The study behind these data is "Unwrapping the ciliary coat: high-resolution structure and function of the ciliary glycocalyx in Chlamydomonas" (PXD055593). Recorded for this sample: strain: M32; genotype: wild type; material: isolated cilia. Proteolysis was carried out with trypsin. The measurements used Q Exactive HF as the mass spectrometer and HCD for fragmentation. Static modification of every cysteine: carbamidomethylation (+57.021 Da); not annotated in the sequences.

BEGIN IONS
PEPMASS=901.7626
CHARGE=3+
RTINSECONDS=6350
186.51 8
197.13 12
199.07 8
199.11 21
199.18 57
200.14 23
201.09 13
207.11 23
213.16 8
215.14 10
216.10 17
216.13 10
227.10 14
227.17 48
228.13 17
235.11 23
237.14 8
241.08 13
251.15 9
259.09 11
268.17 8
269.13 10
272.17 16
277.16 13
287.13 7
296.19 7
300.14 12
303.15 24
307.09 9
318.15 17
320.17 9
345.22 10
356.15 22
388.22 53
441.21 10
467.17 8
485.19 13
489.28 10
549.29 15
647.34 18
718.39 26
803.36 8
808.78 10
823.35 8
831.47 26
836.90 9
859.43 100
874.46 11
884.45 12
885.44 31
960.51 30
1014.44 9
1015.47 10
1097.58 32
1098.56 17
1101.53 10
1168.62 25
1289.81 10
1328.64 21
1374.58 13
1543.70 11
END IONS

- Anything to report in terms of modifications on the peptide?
  No, none to report.

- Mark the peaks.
  489.28	y4
647.34	y6 +SA
718.39	y7 +A
831.47	y8 +L
960.51	y9 +E
1097.58	y10 +H
549.29	y10(2+)
1168.62	y11 +A
1328.64	y12 +C
1543.70	y14 +SQ
836.90	y15(2+) +E
1014.44	y18(2+) +PEE
227.17	b2 +LL
884.45	b8-H2O
885.44	b8-NH3
199.18	a2
269.13	internal ATN-H2O
287.13	internal ATN
356.15	internal PEE
485.19	internal PEEE

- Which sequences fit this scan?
  LLYATNPEEESQCAHELASASQVR
Estimated probability: 99%

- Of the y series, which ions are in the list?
  y4, y6, y7, y8, y9, y10, y11, y12, y14, y15 and y18.

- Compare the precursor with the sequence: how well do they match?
  Calc. m/z 901.7608, error +2.0 ppm.